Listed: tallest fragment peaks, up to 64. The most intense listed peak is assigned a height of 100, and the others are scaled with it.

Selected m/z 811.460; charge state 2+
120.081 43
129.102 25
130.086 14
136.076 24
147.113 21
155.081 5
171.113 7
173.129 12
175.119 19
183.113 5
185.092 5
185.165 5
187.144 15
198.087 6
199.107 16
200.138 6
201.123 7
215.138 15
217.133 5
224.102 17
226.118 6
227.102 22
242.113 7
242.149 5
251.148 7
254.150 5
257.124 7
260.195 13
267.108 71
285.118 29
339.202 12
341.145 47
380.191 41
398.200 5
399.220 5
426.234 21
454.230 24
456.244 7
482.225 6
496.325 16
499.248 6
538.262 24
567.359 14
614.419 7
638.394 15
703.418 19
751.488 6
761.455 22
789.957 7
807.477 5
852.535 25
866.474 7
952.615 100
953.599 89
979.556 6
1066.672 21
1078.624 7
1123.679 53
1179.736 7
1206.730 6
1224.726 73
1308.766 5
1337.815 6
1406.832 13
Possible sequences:
1. (carb)-GPSLTGLTTIAAHLVK [probable, 90%]
Mods: carbamylation on the N-terminus | Cleavages seen: 12 of 15 | From protein: Eukaryotic translation elongation factor 1 epsilon-1 (EEF1E1, O43324) | Position in protein: 38-53
Fragment annotation:
129.102	y1-18
130.086	y1-17
147.113	y1
171.113	int(GL)
173.129	int(SL-28)
183.113	int(SL-18)
185.092	int(PS)
187.144	int(LT-28)
198.087	b2
201.123	int(SL)
215.138	int(LT)
251.148	int(HL)
257.124	a3
267.108	b3-18
285.118	b3
380.191	b4-18
398.200	b4
399.220	int(PSLT)
456.244	int(PSLTG)
496.325	y4
499.248	b5
538.262	b6-18
567.359	y5
638.394	y6
751.488	y7
761.455	y15^2+
852.535	y8
1066.672	y10
1123.679	y11
1206.730	y12-18
1224.726	y12
1337.815	y13
1406.832	y14-18

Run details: The material is from Homo sapiens. For these spectra the fragmentation method was HCD.